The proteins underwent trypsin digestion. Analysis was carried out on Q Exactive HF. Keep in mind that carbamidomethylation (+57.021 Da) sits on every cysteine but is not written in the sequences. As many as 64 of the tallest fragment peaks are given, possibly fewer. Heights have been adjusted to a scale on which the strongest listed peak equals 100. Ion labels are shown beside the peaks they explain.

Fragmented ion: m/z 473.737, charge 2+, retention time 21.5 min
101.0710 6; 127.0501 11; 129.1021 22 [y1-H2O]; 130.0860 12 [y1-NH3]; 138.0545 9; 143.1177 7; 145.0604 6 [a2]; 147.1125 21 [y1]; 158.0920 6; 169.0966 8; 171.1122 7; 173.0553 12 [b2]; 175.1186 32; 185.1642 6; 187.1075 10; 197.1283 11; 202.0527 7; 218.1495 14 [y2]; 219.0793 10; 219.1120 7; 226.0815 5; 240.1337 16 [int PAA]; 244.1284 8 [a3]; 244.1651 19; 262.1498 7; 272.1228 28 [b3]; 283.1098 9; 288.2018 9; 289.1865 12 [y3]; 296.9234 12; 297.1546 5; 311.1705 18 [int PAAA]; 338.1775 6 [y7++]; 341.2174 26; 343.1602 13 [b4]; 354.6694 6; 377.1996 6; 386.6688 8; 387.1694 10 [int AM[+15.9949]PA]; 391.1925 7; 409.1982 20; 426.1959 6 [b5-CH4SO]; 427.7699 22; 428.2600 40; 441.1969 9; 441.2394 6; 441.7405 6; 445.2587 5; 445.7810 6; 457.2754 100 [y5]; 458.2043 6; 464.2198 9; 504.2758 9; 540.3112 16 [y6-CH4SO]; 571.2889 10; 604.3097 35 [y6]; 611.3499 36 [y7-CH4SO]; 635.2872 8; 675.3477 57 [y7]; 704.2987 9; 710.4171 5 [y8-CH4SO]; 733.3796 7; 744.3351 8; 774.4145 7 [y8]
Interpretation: [+27.9949]-SGVAM[+15.9949]PAAAK (tentative, 50%); S[+27.9949]GVAM[+15.9949]PAAAK (tentative, 40%)
Positional isomers that this scan does not fully resolve.
Observed mass: 945.459 Da